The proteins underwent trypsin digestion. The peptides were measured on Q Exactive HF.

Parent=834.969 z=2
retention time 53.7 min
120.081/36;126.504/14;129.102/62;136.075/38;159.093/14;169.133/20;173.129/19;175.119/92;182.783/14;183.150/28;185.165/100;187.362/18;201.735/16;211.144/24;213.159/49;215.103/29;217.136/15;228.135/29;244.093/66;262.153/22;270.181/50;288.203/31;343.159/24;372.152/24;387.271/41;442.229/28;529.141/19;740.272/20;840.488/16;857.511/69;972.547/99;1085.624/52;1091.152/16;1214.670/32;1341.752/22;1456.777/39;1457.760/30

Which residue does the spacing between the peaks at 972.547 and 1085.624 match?
The gap is 113.077, which matches leucine or isoleucine (L/I), residue mass 113.084.

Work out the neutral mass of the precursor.
The m/z less the proton mass (1.00728), all multiplied by 2, is 1667.923 Da.

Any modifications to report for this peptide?
No, none.

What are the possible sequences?
IVGADQIDQTQIVLR, 99%

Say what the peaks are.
{"175.119": "y1", "185.165": "a2", "213.159": "b2", "228.135": "VGA internal", "244.093": "DQ internal", "270.181": "b3", "288.203": "y2", "343.159": "VGAD internal", "372.152": "GADQ internal", "387.271": "y3", "840.488": "y7-17", "857.511": "y7", "972.547": "y8", "1085.624": "y9", "1456.777": "y13"}

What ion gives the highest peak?
The peak at m/z 185.165 is the ion a2, which here means the first 2 residues (IV), charge 1+, minus CO.

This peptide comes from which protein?
Pre-mRNA-processing protein 45 (IFM53868_06761, A0ABQ1B1V2, Aspergillus udagawae), residues 35 to 49 (not unique: other genes encoding it, 2).